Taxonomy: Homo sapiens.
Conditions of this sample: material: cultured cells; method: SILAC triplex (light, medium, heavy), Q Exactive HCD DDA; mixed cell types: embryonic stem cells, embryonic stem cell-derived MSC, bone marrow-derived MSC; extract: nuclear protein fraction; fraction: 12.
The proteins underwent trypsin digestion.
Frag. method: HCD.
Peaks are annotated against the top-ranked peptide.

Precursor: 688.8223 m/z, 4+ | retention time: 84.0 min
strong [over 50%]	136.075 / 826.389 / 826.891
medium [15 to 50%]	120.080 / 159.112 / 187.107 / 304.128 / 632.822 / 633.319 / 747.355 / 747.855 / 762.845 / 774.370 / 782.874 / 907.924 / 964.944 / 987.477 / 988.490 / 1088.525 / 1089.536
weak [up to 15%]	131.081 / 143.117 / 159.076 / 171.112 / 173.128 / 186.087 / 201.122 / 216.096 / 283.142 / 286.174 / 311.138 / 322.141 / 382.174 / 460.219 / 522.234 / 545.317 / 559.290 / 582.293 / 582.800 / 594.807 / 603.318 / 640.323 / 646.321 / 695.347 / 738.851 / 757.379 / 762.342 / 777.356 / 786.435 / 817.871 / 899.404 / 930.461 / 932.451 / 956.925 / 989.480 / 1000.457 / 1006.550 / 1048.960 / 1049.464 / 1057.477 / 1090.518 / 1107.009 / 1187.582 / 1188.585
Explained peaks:
y5 545.317
y10 2+ 582.293
y11 2+ 632.822
y13 2+ 747.355
y14 2+ 782.874
y15 2+ 826.389
y16 2+ 907.924
y17 2+ 964.944
y18 2+ 1000.457
y19 2+ 1057.477
y20 2+ 1107.009
b2 159.076
b3 322.141
y13-NH3 2+ 738.851
y14-NH3 2+ 774.370
y15-NH3 2+ 817.871
y16-NH3 2+ 899.404
y19-NH3 2+ 1048.960
b3-H2O 304.128
b5-H2O 522.234
a2 131.081
int(AV-CO) 143.117
int(AV) 171.112
int(NA) 186.087
int(YF-CO) 283.142
int(YF) 311.138
int(YFA) 382.174
immonium F 120.080
immonium Y 136.075
y10 2+ iso1 582.800
y11 2+ iso1 633.319
y13 2+ iso1 747.855
y15 2+ iso1 826.891
y19-NH3 2+ iso1 1049.464
Call: GTYFAVNANYSANDTYSRPDANGRK [99%]
Modifications: none; Intensity explained: 65%; Bond coverage: 13 of 24